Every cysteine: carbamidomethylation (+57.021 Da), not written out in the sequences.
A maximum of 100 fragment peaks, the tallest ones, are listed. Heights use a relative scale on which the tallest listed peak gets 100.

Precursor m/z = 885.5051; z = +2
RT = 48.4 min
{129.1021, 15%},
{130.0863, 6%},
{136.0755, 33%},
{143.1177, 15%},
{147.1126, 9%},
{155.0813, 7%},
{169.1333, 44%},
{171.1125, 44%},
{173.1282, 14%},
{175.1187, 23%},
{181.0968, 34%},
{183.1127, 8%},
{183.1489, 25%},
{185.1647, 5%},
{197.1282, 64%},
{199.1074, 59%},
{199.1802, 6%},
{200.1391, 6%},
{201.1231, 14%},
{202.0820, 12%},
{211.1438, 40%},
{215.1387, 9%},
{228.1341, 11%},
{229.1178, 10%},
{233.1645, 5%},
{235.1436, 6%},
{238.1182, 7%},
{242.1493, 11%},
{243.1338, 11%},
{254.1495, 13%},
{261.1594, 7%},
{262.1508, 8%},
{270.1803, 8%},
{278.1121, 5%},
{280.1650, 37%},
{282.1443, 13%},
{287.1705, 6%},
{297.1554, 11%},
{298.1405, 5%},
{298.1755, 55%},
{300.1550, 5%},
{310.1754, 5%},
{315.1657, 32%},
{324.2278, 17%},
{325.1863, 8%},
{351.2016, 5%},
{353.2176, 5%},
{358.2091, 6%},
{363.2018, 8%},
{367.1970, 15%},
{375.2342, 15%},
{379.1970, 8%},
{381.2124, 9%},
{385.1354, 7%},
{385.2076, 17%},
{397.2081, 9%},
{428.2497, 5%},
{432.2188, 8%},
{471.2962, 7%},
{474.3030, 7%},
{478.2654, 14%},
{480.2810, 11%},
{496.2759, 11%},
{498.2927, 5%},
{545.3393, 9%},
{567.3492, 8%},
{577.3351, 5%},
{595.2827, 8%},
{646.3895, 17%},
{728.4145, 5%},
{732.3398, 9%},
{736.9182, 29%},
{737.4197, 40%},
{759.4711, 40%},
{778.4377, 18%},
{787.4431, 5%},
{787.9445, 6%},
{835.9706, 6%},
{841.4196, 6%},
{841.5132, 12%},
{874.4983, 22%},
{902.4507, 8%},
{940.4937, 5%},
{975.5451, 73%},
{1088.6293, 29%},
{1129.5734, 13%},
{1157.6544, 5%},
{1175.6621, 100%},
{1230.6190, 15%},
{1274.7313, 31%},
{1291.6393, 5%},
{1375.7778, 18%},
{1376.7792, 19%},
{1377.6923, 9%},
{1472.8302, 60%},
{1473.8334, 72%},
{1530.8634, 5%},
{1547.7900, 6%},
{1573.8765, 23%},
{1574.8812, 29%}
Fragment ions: {"143.12": "AV-CO internal", "169.13": "a2", "171.11": "AV internal", "173.13": "TV-CO internal", "175.12": "y1", "181.10": "PT-H2O internal", "183.11": "TV-H2O internal", "197.13": "b2", "199.11": "PT internal", "201.12": "TV internal", "215.14": "IT internal", "229.12": "DL internal", "262.15": "y2", "270.18": "a3", "280.17": "b3-H2O", "282.14": "TPT-H2O internal", "298.18": "b3", "300.16": "TPT internal", "358.21": "y3-NH3", "375.23": "y3", "385.21": "PTVS internal", "397.21": "PTPT internal", "474.30": "y4", "478.27": "b5-H2O", "496.28": "b5", "498.29": "PTVSI internal", "545.34": "y5", "577.34": "b6-H2O", "646.39": "y6", "736.92": "y14++", "737.42": "y14++ isotope", "759.47": "y7", "778.44": "y15-H2O++", "787.44": "y15++", "787.94": "y15++ isotope", "835.97": "y16++", "874.50": "y8", "975.55": "y9", "1088.63": "y10", "1157.65": "y11-H2O", "1175.66": "y11", "1274.73": "y12", "1375.78": "y13", "1376.78": "y13 isotope", "1472.83": "y14", "1473.83": "y14 isotope", "1573.88": "y15", "1574.88": "y15 isotope"}
Best match: VPTPTVSITDLTAVLSR - high, 99%
Mods: none
Calculated mass: 1768.9935 Da
Precursor error: +1.2 ppm
Explained intensity: 69%
Backbone bonds with an ion: 16 of 16
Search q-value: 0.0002
From protein: Glyceraldehyde-3-phosphate dehydrogenase (gap, B5Y8H9)
Position in protein: 235-251
Organism: Coprothermobacter proteolyticus
Measured neutral mass: 1768.996 Da

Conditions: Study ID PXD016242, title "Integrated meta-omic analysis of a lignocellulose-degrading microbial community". Sample conditions: organism: SEM1b microbial consortium (Ruminiclostridium thermocellum, Coprothermobacter proteolyticus, Methanothermobacter thermautotrophicus and others); material: cells from culture; medium: spruce cellulose medium; time: 18 h. Proteolysis: trypsin. Spectra were recorded on Q Exactive using HCD fragmentation.